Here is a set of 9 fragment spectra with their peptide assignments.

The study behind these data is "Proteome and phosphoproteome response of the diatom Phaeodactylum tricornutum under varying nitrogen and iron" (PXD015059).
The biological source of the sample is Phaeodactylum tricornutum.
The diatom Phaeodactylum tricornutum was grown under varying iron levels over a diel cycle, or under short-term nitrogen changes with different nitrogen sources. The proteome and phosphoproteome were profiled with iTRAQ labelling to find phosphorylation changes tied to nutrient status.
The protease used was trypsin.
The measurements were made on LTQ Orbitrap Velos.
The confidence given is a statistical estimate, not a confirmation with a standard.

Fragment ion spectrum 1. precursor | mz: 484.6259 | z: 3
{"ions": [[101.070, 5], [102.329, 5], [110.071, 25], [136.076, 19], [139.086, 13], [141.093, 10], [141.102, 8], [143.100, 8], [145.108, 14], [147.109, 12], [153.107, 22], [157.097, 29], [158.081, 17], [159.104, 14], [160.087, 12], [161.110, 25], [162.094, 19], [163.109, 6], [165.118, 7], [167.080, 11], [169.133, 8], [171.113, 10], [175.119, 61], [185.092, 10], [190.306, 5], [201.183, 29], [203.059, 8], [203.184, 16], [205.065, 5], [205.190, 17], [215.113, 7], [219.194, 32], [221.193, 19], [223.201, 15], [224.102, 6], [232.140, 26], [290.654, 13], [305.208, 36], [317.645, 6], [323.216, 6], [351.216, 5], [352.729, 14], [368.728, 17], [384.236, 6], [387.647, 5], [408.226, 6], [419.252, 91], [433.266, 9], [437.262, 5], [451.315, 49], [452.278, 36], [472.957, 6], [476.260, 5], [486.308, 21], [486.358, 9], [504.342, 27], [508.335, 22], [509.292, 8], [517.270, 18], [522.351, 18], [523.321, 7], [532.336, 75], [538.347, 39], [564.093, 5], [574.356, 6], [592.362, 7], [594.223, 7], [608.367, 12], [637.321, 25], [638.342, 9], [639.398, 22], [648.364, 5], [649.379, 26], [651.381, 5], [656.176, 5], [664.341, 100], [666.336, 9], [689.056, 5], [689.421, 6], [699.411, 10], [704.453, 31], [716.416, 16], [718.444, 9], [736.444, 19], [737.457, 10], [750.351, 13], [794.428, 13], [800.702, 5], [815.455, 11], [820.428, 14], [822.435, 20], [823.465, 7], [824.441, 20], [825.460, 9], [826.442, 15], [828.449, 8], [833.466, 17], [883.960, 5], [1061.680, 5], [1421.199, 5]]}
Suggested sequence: [+304.2054]-NLPSPTSK[+304.2054] (confidence 99%)
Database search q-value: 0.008
Source protein: Uncharacterized protein (PTTT1_LOCUS14285, A0A8J9SZY3)
Order not shown by the fragments: P3-S4
Assignments: 305.208 is whole tag, 368.728 is y4 2+, 419.252 is b1, 451.315 is y1, 504.342 is a2, 532.336 is b2, 538.347 is y2, 639.398 is y3, 716.416 is b4, 718.444 is y4-H2O, 736.444 is y4

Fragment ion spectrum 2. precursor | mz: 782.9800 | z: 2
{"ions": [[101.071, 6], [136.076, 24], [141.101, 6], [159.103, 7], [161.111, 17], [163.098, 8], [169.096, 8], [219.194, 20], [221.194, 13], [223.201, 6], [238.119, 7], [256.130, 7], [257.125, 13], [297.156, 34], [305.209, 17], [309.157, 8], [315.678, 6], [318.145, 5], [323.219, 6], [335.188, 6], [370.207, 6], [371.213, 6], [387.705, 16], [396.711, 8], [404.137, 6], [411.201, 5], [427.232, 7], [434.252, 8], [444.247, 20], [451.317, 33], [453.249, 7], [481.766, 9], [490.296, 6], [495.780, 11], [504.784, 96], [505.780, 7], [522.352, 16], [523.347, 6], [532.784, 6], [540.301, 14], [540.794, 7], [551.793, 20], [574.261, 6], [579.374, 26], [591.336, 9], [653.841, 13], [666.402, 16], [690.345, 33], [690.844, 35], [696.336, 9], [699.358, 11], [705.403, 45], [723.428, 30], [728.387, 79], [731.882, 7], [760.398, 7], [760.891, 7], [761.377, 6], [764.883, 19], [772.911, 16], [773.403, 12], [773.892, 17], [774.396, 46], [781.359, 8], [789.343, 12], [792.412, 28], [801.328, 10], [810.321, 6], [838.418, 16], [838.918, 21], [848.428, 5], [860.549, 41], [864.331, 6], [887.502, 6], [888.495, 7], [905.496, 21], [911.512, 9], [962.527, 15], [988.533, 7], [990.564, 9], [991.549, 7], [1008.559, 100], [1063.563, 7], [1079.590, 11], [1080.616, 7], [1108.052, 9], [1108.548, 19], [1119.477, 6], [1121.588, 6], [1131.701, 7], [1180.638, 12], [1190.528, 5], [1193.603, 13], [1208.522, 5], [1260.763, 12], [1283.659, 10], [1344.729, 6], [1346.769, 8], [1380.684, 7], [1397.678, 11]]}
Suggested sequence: [+304.2054]-ETAVPGALAK[+304.2054] (confidence 90%)
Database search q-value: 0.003
Source protein: Cysteine synthase (PTTT1_LOCUS454, A0A8J9SCQ1)
Order not shown by the fragments: T2-V4, P5-L8
Assignments: 305.209 is whole tag, 434.252 is b1, 451.317 is y1, 522.352 is y2, 705.403 is b4, 860.549 is y6, 1131.701 is y9

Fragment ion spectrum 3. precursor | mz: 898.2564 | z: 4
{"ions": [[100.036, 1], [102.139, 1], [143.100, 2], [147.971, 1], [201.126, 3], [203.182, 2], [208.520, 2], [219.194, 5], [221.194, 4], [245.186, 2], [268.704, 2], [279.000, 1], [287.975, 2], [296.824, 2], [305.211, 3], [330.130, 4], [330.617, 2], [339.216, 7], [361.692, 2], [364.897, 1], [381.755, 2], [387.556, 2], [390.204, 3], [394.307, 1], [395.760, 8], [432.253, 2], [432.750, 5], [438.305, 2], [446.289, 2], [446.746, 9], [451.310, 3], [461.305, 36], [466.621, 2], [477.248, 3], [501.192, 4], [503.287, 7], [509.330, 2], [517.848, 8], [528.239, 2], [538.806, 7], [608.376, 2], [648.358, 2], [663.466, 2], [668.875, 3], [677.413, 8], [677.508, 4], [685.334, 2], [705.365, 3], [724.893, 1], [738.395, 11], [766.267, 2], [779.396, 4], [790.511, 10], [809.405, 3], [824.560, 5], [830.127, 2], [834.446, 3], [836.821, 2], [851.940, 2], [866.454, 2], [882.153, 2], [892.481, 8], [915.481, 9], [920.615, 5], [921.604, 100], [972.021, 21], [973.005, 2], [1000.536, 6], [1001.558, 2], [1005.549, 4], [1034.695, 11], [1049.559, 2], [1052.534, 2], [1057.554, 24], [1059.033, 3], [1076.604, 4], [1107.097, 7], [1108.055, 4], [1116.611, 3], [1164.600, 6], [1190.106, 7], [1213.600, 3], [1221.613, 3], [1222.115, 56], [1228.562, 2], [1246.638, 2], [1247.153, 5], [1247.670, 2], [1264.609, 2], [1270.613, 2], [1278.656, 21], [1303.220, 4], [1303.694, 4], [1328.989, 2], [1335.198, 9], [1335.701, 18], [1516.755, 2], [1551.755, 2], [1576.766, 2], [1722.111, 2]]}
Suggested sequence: [+304.2054]-AAQM[+15.9949]GILALM[+15.9949]VHEQLGNVDDILPFK[+304.2054]LI (confidence 99%)
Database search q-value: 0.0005
Source protein: Protein fucoxanthin chlorophyll a/c protein (PTTT1_LOCUS16897, A0A8J9S4P9)
Order not shown by the fragments: A1-G5, L7-A8, L9-Q14, F24-K25
Assignments: 245.186 is y2, 305.211 is whole tag, 330.130 is int VDD, 461.305 is y5 2+, 509.330 is y6-NH3 2+, 517.848 is y6 2+, 779.396 is b5, 790.511 is int LPFK[+304.2054], 824.560 is y4, 892.481 is b6, 915.481 is b14 2+, 921.604 is y5, 972.021 is b15 2+, 1000.536 is b16 2+, 1034.695 is y6, 1057.554 is b17 2+, 1076.604 is b8, 1107.097 is b18 2+, 1164.600 is b19 2+, 1213.600 is b20-NH3 2+, 1222.115 is b20 2+, 1278.656 is b21 2+, 1335.198 is b22 2+, 1335.701 is b22 2+ isotope

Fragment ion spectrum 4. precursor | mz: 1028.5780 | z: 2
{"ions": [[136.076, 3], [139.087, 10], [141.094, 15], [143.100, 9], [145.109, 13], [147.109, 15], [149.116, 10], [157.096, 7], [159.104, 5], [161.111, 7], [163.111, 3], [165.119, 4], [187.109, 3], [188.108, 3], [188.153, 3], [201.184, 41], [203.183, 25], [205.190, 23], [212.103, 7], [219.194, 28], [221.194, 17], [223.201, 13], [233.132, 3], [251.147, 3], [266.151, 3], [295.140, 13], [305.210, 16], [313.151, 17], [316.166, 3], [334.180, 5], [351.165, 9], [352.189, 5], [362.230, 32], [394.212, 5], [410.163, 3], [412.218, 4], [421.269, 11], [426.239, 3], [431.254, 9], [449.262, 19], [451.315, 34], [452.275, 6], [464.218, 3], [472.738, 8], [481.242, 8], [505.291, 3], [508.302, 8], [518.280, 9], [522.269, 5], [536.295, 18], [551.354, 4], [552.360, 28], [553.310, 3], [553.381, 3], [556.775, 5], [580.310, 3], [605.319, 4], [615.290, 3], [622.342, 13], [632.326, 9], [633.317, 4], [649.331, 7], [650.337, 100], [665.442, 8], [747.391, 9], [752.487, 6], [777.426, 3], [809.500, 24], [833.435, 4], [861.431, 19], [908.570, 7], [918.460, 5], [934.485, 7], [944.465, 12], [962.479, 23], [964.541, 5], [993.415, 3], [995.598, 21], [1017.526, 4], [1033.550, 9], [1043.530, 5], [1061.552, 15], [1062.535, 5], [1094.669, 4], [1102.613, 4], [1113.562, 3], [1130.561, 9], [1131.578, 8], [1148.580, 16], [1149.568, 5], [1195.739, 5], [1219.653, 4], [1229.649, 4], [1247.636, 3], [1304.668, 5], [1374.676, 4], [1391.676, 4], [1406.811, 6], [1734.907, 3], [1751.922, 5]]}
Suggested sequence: [+304.2054]-GSSNPNTVSVGSITK[+304.2054] (confidence 99%)
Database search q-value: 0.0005
Source protein: Large ribosomal subunit protein uL11c (rpl11, A0T0C2)
Order not shown by the fragments: none
Assignments: 157.096 is int VG, 212.103 is int NP, 295.140 is int PNT-H2O, 305.210 is whole tag, 313.151 is int PNT, 362.230 is b1, 412.218 is int PNTV, 421.269 is a2, 431.254 is b2-H2O, 449.262 is b2, 451.315 is y1, 508.302 is a3, 518.280 is b3-H2O, 536.295 is b3, 552.360 is y2, 622.342 is a4, 632.326 is b4-H2O, 633.317 is b4-NH3, 650.337 is b4, 665.442 is y3, 747.391 is b5, 752.487 is y4, 809.500 is y5, 833.435 is a6, 861.431 is b6, 908.570 is y6, 934.485 is a7, 944.465 is b7-H2O, 962.479 is b7, 995.598 is y7, 1033.550 is a8, 1043.530 is b8-H2O, 1061.552 is b8, 1094.669 is y8, 1130.561 is b9-H2O, 1148.580 is b9, 1219.653 is a10, 1229.649 is b10-H2O, 1247.636 is b10, 1304.668 is b11, 1374.676 is b12-NH3, 1406.811 is y11

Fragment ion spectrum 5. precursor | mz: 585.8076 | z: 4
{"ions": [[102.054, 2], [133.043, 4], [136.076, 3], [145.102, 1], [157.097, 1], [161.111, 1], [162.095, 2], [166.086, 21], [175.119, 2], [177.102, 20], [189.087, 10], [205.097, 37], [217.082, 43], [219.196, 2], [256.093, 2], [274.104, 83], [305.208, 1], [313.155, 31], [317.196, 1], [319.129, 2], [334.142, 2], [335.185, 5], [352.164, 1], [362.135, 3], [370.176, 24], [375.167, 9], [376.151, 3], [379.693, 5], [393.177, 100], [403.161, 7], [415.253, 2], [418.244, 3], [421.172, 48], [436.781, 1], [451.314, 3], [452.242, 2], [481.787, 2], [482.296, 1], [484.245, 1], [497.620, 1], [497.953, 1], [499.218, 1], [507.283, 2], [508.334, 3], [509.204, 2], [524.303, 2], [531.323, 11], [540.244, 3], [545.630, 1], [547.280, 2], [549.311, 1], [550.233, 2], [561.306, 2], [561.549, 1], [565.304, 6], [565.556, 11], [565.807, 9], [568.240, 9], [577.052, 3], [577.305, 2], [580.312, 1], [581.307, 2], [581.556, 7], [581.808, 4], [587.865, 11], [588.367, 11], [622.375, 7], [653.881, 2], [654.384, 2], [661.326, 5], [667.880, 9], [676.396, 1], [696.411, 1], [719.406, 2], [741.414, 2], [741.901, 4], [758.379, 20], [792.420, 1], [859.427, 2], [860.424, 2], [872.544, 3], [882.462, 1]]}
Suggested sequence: [+304.2054]-FRPGLSVLC[+57.0215]M[+15.9949]TPNETAAR (confidence 90%)
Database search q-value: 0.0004
Source protein: Pyruvate kinase (PK4, Q2TSW7)
Order not shown by the fragments: F1-S6
Assignments: 102.054 is imm(E), 133.043 is imm(C(cam)), 175.119 is y1, 317.196 is y3, 379.693 is y7 2+, 418.244 is y4, 481.787 is b6 2+, 531.323 is b7 2+, 547.280 is y5, 581.307 is prec-H2O 4+, 581.556 is prec-NH3 4+, 581.808 is prec-NH3 4+ isotope, 587.865 is b8 2+, 588.367 is b8 2+ isotope, 661.326 is y6, 667.880 is b9 2+, 758.379 is y7, 859.427 is y8, 860.424 is y8 isotope

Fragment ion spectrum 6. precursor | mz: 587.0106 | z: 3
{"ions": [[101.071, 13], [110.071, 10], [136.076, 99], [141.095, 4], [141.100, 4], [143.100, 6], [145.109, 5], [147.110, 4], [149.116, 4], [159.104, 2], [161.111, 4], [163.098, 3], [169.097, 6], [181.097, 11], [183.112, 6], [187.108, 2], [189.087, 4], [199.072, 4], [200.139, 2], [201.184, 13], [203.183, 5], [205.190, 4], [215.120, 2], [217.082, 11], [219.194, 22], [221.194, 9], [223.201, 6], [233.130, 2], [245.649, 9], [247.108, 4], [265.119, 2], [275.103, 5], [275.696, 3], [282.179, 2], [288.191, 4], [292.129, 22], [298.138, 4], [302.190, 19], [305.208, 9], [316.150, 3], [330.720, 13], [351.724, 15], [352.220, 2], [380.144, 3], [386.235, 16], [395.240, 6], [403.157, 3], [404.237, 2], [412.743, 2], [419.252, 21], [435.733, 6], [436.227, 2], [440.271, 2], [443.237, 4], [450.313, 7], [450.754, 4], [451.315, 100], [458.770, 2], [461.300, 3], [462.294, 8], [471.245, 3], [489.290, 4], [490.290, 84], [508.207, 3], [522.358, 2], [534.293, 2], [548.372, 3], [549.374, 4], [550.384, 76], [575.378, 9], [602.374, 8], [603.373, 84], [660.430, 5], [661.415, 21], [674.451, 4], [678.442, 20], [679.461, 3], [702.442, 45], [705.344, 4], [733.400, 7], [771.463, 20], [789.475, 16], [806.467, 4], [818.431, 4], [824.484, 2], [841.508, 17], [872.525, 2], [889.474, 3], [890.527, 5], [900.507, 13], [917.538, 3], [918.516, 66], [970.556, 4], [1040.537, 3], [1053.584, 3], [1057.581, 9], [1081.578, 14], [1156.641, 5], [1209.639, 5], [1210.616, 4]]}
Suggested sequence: [+304.2054]-NAIVSEYQVK[+304.2054] (confidence 99%)
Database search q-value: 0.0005
Source protein: MI domain-containing protein (PHATRDRAFT_50049, B7GCR5)
Order not shown by the fragments: none
Assignments: 101.071 is imm(Q), 136.076 is imm(Y), 169.097 is int VS-H2O, 187.108 is int VS, 189.087 is int SE-CO, 199.072 is int SE-H2O, 217.082 is int SE, 275.696 is y2 2+, 292.129 is int YQ, 298.138 is int VSE-H2O, 316.150 is int VSE, 380.144 is int SEY, 412.743 is y4-NH3 2+, 419.252 is b1, 451.315 is y1, 462.294 is a2, 490.290 is b2, 550.384 is y2, 575.378 is a3, 603.373 is b3, 660.430 is y3-H2O, 661.415 is y3-NH3, 674.451 is a4, 678.442 is y3, 702.442 is b4, 771.463 is b5-H2O, 789.475 is b5, 824.484 is y4-NH3, 841.508 is y4, 890.527 is a6, 900.507 is b6-H2O, 918.516 is b6, 970.556 is y5, 1053.584 is a7, 1057.581 is y6, 1081.578 is b7, 1156.641 is y7, 1209.639 is b8

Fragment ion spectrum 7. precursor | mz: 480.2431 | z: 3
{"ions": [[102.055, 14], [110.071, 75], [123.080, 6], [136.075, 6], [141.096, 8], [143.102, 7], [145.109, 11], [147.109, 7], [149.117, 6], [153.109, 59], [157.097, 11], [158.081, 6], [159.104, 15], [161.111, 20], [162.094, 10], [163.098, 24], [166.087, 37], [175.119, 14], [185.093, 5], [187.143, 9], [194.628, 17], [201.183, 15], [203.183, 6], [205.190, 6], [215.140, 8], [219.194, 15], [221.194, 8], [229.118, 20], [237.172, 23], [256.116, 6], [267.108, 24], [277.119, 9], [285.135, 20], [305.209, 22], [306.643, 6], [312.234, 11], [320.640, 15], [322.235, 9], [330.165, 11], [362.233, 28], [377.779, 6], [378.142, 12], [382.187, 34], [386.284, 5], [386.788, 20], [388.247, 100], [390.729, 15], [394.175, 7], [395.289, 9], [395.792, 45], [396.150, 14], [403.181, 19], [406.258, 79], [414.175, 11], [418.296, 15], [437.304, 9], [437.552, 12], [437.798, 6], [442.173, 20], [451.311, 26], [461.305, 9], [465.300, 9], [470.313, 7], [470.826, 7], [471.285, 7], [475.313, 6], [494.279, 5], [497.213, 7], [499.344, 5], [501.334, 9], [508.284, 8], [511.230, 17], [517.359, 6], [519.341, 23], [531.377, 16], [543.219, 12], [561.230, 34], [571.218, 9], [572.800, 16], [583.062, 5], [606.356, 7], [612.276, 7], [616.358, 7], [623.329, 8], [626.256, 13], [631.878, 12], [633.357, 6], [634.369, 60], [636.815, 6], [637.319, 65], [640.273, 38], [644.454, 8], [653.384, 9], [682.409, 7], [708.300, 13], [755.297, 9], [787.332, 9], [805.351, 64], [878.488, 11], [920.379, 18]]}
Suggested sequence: [+304.2054]-TLDPFHEEF (confidence 99%)
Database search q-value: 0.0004
Source protein: Uncharacterized protein (PTTT1_LOCUS46322, A0A8J9TE01)
Order not shown by the fragments: none
Assignments: 102.055 is imm(E), 110.071 is imm(H), 166.087 is y1, 277.119 is y2-H2O, 378.142 is int HEE-H2O, 382.187 is int PFH, 394.175 is y6-H2O 2+, 396.150 is int HEE, 403.181 is y6 2+, 406.258 is b1, 414.175 is int FHE, 497.213 is int DPFH, 501.334 is b2-H2O, 508.284 is b6 2+, 511.230 is int PFHE, 519.341 is b2, 543.219 is y4-H2O, 561.230 is y4, 572.800 is b7 2+, 616.358 is b3-H2O, 634.369 is b3, 637.319 is b8 2+, 640.273 is int PFHEE, 708.300 is y5, 787.332 is y6-H2O, 805.351 is y6, 878.488 is b5, 920.379 is y7

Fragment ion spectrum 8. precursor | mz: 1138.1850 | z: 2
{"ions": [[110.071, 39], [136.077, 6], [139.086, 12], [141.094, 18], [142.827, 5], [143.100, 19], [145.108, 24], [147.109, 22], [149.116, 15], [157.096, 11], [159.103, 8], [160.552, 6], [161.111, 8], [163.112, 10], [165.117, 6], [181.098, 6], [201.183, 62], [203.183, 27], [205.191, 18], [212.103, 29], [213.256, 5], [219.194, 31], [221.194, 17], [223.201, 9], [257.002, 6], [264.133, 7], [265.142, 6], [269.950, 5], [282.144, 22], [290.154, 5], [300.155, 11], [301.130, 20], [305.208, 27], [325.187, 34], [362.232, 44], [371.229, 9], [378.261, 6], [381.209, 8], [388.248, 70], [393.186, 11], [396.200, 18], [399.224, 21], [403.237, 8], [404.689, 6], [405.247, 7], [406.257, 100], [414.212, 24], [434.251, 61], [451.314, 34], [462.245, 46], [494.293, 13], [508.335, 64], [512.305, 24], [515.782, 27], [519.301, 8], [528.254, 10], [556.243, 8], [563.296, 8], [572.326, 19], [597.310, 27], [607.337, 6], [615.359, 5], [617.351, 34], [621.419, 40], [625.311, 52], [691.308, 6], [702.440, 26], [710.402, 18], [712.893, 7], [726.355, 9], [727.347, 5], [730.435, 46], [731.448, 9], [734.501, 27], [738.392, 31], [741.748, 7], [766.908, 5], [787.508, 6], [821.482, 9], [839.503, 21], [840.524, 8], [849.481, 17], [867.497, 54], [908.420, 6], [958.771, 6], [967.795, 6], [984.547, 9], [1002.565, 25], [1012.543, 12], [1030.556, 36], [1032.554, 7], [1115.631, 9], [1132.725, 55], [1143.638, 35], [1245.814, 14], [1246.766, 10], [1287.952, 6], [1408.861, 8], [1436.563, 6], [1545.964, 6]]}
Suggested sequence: [+304.2054]-TPNLHYLPTTVLLGK[+304.2054] (confidence 99%)
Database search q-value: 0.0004
Source protein: factor independent urate hydroxylase (PTTT1_LOCUS41834, A0A8J9X6U4)
Order not shown by the fragments: P2-N3, P8-V11
Assignments: 110.071 is imm(H), 136.077 is imm(Y), 282.144 is int PTT-H2O, 300.155 is int PTT, 305.208 is whole tag, 325.187 is int PNL, 378.261 is a1, 399.224 is int PTTV, 406.257 is b1, 414.212 is int LHY, 451.314 is y1, 462.245 is int PNLH, 508.335 is y2, 512.305 is int PTTVL, 528.254 is int NLHY, 572.326 is b7 2+, 617.351 is b3, 621.419 is y3, 702.440 is a4, 712.893 is b10-H2O 2+, 730.435 is b4, 734.501 is y4, 738.392 is int PNLHYL, 839.503 is a5, 849.481 is b5-H2O, 867.497 is b5, 1002.565 is a6, 1012.543 is b6-H2O, 1030.556 is b6, 1132.725 is y8, 1143.638 is b7, 1408.861 is y10

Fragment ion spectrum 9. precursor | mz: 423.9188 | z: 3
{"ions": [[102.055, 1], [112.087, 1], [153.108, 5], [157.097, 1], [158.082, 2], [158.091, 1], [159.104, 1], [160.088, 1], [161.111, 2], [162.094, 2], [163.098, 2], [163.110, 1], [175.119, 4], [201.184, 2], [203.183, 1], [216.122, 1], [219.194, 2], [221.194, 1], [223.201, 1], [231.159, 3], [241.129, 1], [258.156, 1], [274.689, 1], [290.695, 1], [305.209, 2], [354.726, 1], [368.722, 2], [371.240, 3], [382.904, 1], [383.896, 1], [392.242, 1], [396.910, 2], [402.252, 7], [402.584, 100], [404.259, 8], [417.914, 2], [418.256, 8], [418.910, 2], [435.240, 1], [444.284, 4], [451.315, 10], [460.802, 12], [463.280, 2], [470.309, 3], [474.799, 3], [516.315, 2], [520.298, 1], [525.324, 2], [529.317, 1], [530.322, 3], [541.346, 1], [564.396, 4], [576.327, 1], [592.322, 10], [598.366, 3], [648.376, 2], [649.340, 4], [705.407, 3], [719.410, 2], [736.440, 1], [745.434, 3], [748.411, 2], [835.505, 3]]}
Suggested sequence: [+304.2054]-RFGAVIM[+15.9949]R (confidence 90%)
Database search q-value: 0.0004
Source protein: Uncharacterized protein (PTTT1_LOCUS45274, A0A8J9TKZ9)
Order not shown by the fragments: F2-A4
Assignments: 112.087 is imm(R-NH3), 158.091 is y1-NH3, 175.119 is y1, 231.159 is b1 2+, 258.156 is y2-CH4SO, 305.209 is whole tag, 368.722 is b4 2+, 371.240 is y3-CH4SO, 402.584 is prec-CH4SO 3+, 417.914 is prec-H2O 3+, 418.256 is b5 2+, 435.240 is y3, 470.309 is y4-CH4SO, 474.799 is b6 2+, 541.346 is y5-CH4SO, 598.366 is y6-CH4SO, 648.376 is b3-NH3, 719.410 is b4-NH3, 736.440 is b4, 745.434 is y7-CH4SO, 835.505 is b5